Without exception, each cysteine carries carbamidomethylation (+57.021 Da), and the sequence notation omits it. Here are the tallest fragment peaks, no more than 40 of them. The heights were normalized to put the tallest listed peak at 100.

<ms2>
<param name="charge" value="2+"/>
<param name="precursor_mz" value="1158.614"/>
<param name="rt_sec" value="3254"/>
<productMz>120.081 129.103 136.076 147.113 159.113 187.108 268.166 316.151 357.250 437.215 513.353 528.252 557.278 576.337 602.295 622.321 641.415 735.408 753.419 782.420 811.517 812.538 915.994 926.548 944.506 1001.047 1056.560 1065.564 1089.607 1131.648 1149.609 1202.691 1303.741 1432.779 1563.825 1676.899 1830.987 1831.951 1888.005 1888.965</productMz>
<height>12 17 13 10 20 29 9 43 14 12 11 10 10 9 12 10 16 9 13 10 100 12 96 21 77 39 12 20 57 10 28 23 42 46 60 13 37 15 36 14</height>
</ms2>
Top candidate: SVELGPGLMETIYDGIQRPLK
Certainty: 99%
Chemical formula: C103H170N26O32S; Theoretical neutral mass: 2315.2195 Da
Annotated peaks:
| m/z | ion |
|---|---|
| 129.103 | y1-18 |
| 136.076 | immonium Y |
| 147.113 | y1 |
| 159.113 | a2 |
| 187.108 | b2 |
| 268.166 | int(LGP) |
| 316.151 | b3 |
| 357.250 | y3 |
| 513.353 | y4 |
| 528.252 | int(PGLME) |
| 622.321 | b7-18 |
| 641.415 | y5 |
| 735.408 | b8-18 |
| 753.419 | b8 |
| 782.420 | y13^2 |
| 811.517 | y7 |
| 915.994 | y16^2 |
| 926.548 | y8 |
| 944.506 | y17^2 |
| 1001.047 | y18^2 |
| 1056.560 | y19-18^2 |
| 1065.564 | y19^2 |
| 1089.607 | y9 |
| 1149.609 | precursor-18^2 |
| 1202.691 | y10 |
| 1303.741 | y11 |
| 1432.779 | y12 |
| 1563.825 | y13 |
| 1676.899 | y14 |
| 1830.987 | y16 |
| 1888.005 | y17 |

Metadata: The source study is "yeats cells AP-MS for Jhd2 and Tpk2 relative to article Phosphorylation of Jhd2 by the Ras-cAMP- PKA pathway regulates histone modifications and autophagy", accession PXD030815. The sample originates from Saccharomyces cerevisiae. The sample was digested using trypsin. Acquisition: HCD on Q Exactive HF.